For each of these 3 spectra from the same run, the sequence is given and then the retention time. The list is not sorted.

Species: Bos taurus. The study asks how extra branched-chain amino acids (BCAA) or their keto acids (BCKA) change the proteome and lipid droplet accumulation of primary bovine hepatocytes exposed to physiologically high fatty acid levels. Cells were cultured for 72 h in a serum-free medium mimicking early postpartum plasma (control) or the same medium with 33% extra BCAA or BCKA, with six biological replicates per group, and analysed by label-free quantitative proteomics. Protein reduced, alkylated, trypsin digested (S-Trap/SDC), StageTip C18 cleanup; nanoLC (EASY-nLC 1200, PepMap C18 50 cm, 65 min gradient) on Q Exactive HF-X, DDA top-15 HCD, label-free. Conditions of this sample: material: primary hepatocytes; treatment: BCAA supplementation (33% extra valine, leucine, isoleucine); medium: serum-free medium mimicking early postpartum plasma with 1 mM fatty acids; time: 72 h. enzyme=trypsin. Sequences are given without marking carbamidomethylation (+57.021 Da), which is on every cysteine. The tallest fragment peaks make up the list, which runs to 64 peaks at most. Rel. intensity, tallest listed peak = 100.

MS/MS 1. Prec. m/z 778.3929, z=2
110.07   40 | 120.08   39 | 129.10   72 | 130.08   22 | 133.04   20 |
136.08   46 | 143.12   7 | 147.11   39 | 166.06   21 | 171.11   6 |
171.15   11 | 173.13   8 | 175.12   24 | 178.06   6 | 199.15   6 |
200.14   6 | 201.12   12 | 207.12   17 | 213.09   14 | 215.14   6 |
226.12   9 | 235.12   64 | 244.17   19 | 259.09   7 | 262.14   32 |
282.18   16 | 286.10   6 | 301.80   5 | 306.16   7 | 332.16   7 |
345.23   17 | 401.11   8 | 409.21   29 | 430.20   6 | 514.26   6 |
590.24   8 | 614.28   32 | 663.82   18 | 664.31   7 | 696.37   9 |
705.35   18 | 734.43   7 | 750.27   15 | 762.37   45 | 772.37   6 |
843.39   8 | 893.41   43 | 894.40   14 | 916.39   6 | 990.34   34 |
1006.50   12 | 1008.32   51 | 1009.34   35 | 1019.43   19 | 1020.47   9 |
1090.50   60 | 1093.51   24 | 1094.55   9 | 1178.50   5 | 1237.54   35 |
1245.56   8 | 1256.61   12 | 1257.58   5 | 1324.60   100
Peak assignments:
m/z 175.12: y1
m/z 345.23: y3
m/z 705.35: y7
m/z 762.37: y8
m/z 893.41: y9
m/z 1006.50: y10
m/z 1093.51: y11
m/z 1256.61: y12
m/z 201.12: b2
m/z 282.18: b3-H2O
m/z 173.13: a2
m/z 136.08: imm. Y
ID: ISVYSIMGGSTDGLR (very high)
Recorded at 58.7 min

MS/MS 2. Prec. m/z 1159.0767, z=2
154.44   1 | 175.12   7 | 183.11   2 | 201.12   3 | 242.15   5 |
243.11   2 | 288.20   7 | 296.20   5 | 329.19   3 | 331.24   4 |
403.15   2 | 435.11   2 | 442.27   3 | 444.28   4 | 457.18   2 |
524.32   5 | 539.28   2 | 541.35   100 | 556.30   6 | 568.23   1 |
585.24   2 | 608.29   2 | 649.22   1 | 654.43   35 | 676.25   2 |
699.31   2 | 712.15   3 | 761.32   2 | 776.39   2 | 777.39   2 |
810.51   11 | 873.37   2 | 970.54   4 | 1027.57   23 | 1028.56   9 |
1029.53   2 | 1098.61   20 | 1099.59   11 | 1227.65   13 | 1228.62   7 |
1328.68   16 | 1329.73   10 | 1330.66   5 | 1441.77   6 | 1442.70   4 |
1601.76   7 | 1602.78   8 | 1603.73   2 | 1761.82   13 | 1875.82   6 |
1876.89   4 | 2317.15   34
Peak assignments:
m/z 175.12: y1
m/z 288.20: y2
m/z 541.35: y5
m/z 654.43: y6
m/z 810.51: y8
m/z 970.54: y9
m/z 1027.57: y10
m/z 1098.61: y11
m/z 1227.65: y12
m/z 1328.68: y13
m/z 1441.77: y14
m/z 1761.82: y16
m/z 201.12: b2
m/z 442.27: b4
m/z 556.30: b5
m/z 524.32: y5-NH3
m/z 183.11: b2-H2O
m/z 296.20: b3-H2O
m/z 539.28: b5-NH3
m/z 699.31: b6-NH3
m/z 2317.15: prec
m/z 242.15: LQ internal
m/z 243.11: QN internal
m/z 435.11: NCC internal
ID: LSLQNCCLTEAGCGVLPGVLR (very high)
Recorded at 59.5 min

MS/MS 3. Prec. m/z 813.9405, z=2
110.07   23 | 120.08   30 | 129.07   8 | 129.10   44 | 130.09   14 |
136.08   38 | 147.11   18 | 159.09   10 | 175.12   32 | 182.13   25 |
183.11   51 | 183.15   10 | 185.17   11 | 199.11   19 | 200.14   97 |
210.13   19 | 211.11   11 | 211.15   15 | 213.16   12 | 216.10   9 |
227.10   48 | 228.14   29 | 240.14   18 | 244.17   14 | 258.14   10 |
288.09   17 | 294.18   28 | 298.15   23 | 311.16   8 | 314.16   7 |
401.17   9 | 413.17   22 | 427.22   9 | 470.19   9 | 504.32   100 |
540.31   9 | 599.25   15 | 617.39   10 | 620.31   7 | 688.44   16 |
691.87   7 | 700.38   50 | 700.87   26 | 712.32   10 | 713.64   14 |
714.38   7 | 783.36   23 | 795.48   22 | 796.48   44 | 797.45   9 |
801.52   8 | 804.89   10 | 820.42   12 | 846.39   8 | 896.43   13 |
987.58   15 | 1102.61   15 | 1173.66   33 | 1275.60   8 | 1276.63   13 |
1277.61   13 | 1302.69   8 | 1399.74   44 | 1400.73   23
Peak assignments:
m/z 147.11: y1
m/z 294.18: y2
m/z 504.32: y4
m/z 617.39: y5
m/z 688.44: y6
m/z 801.52: y7
m/z 987.58: y9
m/z 1102.61: y10
m/z 1173.66: y11
m/z 1302.69: y12
m/z 1399.74: y13
m/z 700.38: y13++
m/z 228.14: b2
m/z 129.10: y1-H2O
m/z 130.09: y1-NH3
m/z 691.87: y13-NH3++
m/z 210.13: b2-H2O
m/z 211.11: b2-NH3
m/z 200.14: a2
m/z 199.11: PE-CO internal
m/z 227.10: PE internal
m/z 413.17: PEAD internal
m/z 470.19: PEADG internal
m/z 120.08: imm. F
ID: QVPEADGELALPLFK (very high)
Recorded at 59.7 min